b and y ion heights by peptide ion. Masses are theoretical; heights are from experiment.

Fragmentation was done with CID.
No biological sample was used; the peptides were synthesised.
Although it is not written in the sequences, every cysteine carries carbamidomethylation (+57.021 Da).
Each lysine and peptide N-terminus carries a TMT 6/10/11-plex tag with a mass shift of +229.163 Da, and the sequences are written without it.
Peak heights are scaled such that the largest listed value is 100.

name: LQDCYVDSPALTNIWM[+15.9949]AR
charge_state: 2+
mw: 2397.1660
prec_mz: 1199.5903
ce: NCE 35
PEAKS
[586.340,33] b(3)
[746.370,5] b(4)
[909.434,10] b(5)
[1008.502,14] b(6)
[1020.530,5] y(8)
[1028.467,5] y(17)²⁺
[1123.529,100] b(7)
[1210.561,5] b(8)
[1275.651,43] y(11)
[1378.651,5] b(10)
[1390.678,5] y(12)
[1491.735,5] b(11)
[1812.841,10] y(15)
END

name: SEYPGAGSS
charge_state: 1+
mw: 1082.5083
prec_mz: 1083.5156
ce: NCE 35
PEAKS
[317.202,3] b(1)
[446.245,52] b(2)
[475.215,14] y(6)
[609.308,100] b(3)
[638.278,12] y(7)
[706.361,8] b(4)
[763.382,20] b(5)
[834.419,50] b(6)
[891.441,26] b(7)
[978.473,41] b(8)
END

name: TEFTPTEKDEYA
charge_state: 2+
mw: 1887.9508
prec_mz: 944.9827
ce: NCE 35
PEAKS
[331.218,6] b(1)
[460.260,28] b(2)
[607.329,26] b(3)
[696.892,15] b(8)²⁺
[708.377,35] b(4)
[754.406,100] b(9)²⁺
[805.429,15] b(5)
[818.927,68] b(10)²⁺
[854.446,19] y(5)
[900.459,40] b(11)²⁺
[906.477,4] b(6)
[983.488,4] y(6)
[1035.520,14] b(7)
[1084.536,3] y(7)
[1181.589,65] y(8)
[1282.636,21] y(9)
[1429.705,19] y(10)
[1558.747,9] y(11)
END

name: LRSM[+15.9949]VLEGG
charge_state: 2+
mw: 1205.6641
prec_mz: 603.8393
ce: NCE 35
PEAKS
[262.103,1] y(3)
[343.254,1] b(1)
[367.215,3] b(4)²⁺
[375.187,2] y(4)
[416.749,3] b(5)²⁺
[432.716,1] y(8)²⁺
[473.291,16] b(6)²⁺
[474.256,3] y(5)
[499.355,3] b(2)
[537.813,100] b(7)²⁺
[566.323,20] b(8)²⁺
[586.387,13] b(3)
[733.423,2] b(4)
[832.491,3] b(5)
[864.424,3] y(8)
[945.575,6] b(6)
[1074.618,1] b(7)
END

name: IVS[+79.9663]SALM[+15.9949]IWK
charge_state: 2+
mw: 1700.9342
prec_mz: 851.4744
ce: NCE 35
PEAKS
[343.254,48] b(1)
[376.276,64] y(1)
[442.323,51] b(2)
[503.801,1] y(6)²⁺
[562.355,96] y(2)
[609.321,2] b(3)
[675.439,52] y(3)
[680.351,2] y(9)²⁺
[696.353,6] b(4)
[767.390,27] b(5)
[822.474,58] y(4)
[880.474,34] b(6)
[935.559,41] y(5)
[1006.596,24] y(6)
[1027.510,25] b(7)
[1093.628,100] y(7)
[1140.594,39] b(8)
[1260.626,20] y(8)
[1326.673,26] b(9)
[1359.694,15] y(9)
END

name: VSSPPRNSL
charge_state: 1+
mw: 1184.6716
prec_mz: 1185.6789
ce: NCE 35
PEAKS
[329.239,1] b(1)
[416.271,17] b(2)
[489.278,7] y(4)
[503.303,36] b(3)
[586.331,8] y(5)
[600.355,2] b(4)
[683.383,100] y(6)
[770.416,36] y(7)
[853.509,49] b(6)
[857.448,20] y(8)
[967.552,42] b(7)
[1054.584,35] b(8)
END

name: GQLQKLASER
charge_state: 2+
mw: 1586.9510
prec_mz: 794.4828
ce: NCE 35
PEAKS
[287.192,13] b(1)
[304.162,7] y(2)
[391.194,11] y(3)
[415.250,32] b(2)
[462.231,18] y(4)
[466.790,1] y(6)²⁺
[507.329,27] b(5)²⁺
[528.334,19] b(3)
[530.819,4] y(7)²⁺
[563.871,26] b(6)²⁺
[575.315,28] y(5)
[587.361,6] y(8)²⁺
[599.390,59] b(7)²⁺
[642.906,22] b(8)²⁺
[651.391,12] y(9)²⁺
[656.393,24] b(4)
[707.427,100] b(9)²⁺
[932.573,24] y(6)
[1013.651,28] b(5)
[1060.631,30] y(7)
[1126.735,27] b(6)
[1173.715,22] y(8)
[1197.772,25] b(7)
[1284.804,19] b(8)
[1301.774,8] y(9)
[1413.847,74] b(9)
END

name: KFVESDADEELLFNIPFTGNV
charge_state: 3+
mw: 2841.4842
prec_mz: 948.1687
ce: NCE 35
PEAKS
[634.320,27] y(6)
[734.497,2] b(2)
[740.390,2] b(9)²⁺
[747.404,4] y(7)
[804.911,4] b(10)²⁺
[833.565,4] b(3)
[861.446,14] y(8)
[917.996,18] b(12)²⁺
[962.608,2] b(4)
[991.530,21] b(13)²⁺
[1008.515,6] y(9)
[1048.551,20] b(14)²⁺
[1049.640,6] b(5)
[1105.093,100] b(15)²⁺
[1121.599,2] y(10)
[1227.154,6] b(17)²⁺
[1277.678,3] b(18)²⁺
[1306.188,2] b(19)²⁺
END

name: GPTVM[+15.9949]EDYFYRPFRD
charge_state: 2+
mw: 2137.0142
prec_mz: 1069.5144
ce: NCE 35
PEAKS
[534.267,8] y(4)
[582.285,3] y(8)²⁺
[584.361,5] b(4)
[690.368,1] y(5)
[731.396,3] b(5)
[802.884,3] b(11)²⁺
[827.372,4] y(12)²⁺
[851.411,1] b(12)²⁺
[853.432,3] y(6)
[860.439,8] b(6)
[877.896,3] y(13)²⁺
[924.945,4] b(13)²⁺
[926.422,4] y(14)²⁺
[975.465,53] b(7)
[1000.500,3] y(7)
[1002.996,100] b(14)²⁺
[1138.529,1] b(8)
[1163.563,57] y(8)
[1278.590,8] y(9)
[1285.597,1] b(9)
[1448.661,1] b(10)
[1554.668,1] y(11)
[1604.762,5] b(11)
END

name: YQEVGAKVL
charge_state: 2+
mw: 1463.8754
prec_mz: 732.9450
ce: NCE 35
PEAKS
[393.234,15] b(1)
[521.292,12] b(2)
[588.428,10] y(3)
[617.863,93] b(7)²⁺
[650.335,39] b(3)
[659.465,8] y(4)
[667.398,100] b(8)²⁺
[716.487,31] y(5)
[749.403,15] b(4)
[806.425,7] b(5)
[815.555,26] y(6)
[877.462,9] b(6)
[944.598,15] y(7)
[1072.656,17] y(8)
END

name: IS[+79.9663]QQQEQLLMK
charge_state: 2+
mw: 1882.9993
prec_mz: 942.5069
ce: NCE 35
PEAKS
[343.254,1] b(1)
[376.276,3] y(1)
[507.316,3] y(2)
[620.400,2] y(3)
[733.484,1] y(4)
[861.543,3] y(5)
[894.428,100] b(5)
[990.586,2] y(6)
[1023.471,2] b(6)
[1118.644,2] y(7)
[1246.703,2] y(8)
[1264.614,1] b(8)
[1374.761,2] y(9)
[1377.698,1] b(9)
[1508.738,1] b(10)
END

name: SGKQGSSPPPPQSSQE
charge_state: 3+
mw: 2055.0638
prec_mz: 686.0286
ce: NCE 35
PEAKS
[276.119,3] y(2)
[363.151,3] y(3)
[430.274,4] b(4)²⁺
[450.183,5] y(4)
[502.300,9] b(6)²⁺
[545.816,100] b(7)²⁺
[578.242,2] y(5)
[594.343,11] b(8)²⁺
[642.869,10] b(9)²⁺
[675.294,1] y(6)
[772.347,3] y(7)
[803.951,40] b(12)²⁺
[841.931,5] y(14)²⁺
[847.467,22] b(13)²⁺
[869.400,3] y(8)
[870.442,2] y(15)²⁺
[890.983,16] b(14)²⁺
[955.013,4] b(15)²⁺
[966.453,25] y(9)
[1053.485,3] y(10)
END